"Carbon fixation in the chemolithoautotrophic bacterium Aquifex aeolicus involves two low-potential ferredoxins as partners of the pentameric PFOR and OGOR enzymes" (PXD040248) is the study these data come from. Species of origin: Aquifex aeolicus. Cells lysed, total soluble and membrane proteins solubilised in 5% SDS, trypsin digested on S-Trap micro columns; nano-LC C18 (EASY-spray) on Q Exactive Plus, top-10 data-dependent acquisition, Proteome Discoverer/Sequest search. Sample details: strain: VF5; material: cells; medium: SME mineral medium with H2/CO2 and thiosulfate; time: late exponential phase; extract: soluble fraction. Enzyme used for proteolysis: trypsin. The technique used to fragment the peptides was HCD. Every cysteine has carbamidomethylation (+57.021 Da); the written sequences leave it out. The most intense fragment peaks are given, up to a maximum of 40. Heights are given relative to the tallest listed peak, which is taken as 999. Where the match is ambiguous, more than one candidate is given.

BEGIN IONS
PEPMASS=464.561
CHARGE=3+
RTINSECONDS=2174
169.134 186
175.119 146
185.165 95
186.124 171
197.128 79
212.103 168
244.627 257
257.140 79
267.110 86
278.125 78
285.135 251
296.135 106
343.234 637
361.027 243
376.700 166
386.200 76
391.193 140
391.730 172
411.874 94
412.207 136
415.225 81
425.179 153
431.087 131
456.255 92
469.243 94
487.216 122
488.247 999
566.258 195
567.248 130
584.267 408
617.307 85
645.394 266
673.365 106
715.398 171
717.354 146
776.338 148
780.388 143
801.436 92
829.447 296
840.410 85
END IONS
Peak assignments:
mz,ion
175.119,y1
244.627,y4^2+
278.125,b3-18
296.135,b3
391.193,y3
411.874,y10^3+
412.207,y10^3+ iso1
425.179,b4
488.247,y4
617.307,y10^2+
673.365,y6
776.338,b7
ID: SAHEFFGKPSER
Estimated confidence: very strong
Modifications: none
Elemental formula: C62H90N18O19
Monoisotopic mass: 1390.6630 Da
Cleavages seen: 8 of 11
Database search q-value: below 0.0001
Protein: UDP-N-acetylmuramoyl-L-alanyl-D-glutamate--2,6-diaminopimelate ligase (murE, O67631)
Species: Aquifex aeolicus
Order not shown by the fragments: S1-A2, S10-E11